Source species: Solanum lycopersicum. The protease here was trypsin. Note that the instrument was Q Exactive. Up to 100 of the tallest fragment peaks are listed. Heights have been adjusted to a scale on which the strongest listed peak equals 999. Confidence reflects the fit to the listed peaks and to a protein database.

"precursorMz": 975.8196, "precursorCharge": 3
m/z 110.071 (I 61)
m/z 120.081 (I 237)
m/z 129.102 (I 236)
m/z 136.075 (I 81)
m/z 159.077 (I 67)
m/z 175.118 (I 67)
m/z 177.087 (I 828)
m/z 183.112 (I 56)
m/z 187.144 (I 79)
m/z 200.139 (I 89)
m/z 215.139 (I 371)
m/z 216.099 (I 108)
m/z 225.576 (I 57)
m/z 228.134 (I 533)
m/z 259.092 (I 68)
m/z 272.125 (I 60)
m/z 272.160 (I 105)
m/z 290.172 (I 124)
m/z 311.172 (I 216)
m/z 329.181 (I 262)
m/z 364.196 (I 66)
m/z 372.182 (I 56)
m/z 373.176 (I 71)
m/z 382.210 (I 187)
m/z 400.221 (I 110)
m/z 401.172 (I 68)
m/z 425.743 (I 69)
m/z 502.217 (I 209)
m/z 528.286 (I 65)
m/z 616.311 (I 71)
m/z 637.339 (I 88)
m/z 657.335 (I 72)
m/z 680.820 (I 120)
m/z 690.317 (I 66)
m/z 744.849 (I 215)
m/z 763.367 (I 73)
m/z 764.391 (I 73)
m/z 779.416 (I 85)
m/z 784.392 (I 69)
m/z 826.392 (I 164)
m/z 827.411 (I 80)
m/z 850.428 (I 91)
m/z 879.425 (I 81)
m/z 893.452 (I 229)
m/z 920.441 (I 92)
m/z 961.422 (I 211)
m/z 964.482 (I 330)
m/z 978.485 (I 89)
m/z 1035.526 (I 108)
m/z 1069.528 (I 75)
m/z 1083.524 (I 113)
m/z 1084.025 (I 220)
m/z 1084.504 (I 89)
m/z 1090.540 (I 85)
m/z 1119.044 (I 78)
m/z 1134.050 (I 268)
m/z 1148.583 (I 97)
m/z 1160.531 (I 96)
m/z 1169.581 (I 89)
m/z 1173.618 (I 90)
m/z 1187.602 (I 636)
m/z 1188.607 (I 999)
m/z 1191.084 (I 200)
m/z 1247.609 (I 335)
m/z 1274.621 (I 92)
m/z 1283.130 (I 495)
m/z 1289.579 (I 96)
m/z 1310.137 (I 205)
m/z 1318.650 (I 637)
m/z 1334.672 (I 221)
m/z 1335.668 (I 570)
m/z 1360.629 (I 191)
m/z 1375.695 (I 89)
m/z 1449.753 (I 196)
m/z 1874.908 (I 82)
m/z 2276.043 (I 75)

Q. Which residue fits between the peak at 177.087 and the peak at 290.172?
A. They sit 113.085 apart, and that matches leucine or isoleucine (L/I) (residue mass 113.084).

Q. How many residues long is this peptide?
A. 29 residues.

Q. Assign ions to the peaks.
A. 177.087 y2+ +TG; 290.172 y3+ +L; 1169.581 y23++; 228.134 b2+ +LN; 329.181 b3+ +T; 400.221 b4+ +A; 961.422 b9+; 1160.531 b11+ +KA; 1289.579 b12+ +E; 1360.629 b13+ +A; 680.820 b13++; 744.849 b14++ +Q; 879.425 b17++ +IGV; 1134.050 b22++; 1247.609 b24++ +LN; 1283.130 b25++ +A; 1318.650 b26++ +A; 159.077 y2-H2O+; 272.160 y3-H2O+; 528.286 y6-H2O+; 311.172 b3-H2O+; 382.210 b4-H2O+; 1274.621 b25-NH3++; 1310.137 b26-NH3++; 200.139 a2+; 187.144 int(LT-CO); 215.139 int(LT); 216.099 int(NT); 259.092 int(EE); 272.125 int(AEA); 502.217 int(DEEK); 110.071 immonium H

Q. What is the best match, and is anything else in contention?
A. LNTASTDEEKAEAQIGVDVHSALNAALTG (98%)

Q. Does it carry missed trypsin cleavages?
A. Missed after K10; count 1.

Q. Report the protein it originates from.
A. ATP synthase subunit delta', mitochondrial (LOC101248556, A0A3Q7FP12), residues 172 to 200.

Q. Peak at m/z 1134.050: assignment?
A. m/z 1134.050 represents b22++, namely the first 22 residues (LNTASTDEEKAEAQIGVDVHSA), charge 2+.